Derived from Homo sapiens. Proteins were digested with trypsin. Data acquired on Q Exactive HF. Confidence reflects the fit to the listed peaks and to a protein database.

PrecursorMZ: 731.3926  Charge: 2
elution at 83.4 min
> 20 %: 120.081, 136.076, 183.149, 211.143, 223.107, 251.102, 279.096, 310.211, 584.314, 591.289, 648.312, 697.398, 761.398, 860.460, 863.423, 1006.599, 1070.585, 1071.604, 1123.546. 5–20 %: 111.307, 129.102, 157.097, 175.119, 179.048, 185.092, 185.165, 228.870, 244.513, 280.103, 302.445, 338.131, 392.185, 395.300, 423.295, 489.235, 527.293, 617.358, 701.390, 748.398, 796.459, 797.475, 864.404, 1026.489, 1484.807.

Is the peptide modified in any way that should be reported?
Yes, the following: oxidation on M12.

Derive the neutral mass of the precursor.
1460.771 Da = 2 × (m/z − 1.00728).

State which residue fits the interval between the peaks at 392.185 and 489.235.
Gap: 97.050 | Match: proline (P) | Residue mass: 97.053

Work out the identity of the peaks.
175.119 is y1 +R, 591.289 is y5, 648.312 is y6 +G, 761.398 is y7 +L, 860.460 is y8 +V, 1070.585 is y10 +PL, 279.096 is b2 +DY, 392.185 is b3 +L, 489.235 is b4 +P, 701.390 is b6 +LV, 697.398 is y7-CH4SO, 1006.599 is y10-CH4SO, 527.293 is y10-NH3++, 584.314 is b5-H2O, 796.459 is b7-H2O, 251.102 is a2, 183.149 is internal LP-CO, 211.143 is internal LP, 310.211 is internal PLV, 423.295 is internal LPLV, 136.076 is imm. Y

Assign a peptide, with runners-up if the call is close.
#1 DYLPLVLGPTAM(ox)R (very high, 99%)
Probably mixed in: SYSPYDMLESIR/2 at m/z 730.84, with 617.358 is y5, 748.398 is y6, 863.423 is y7, 1026.489 is y8, 1123.546 is y9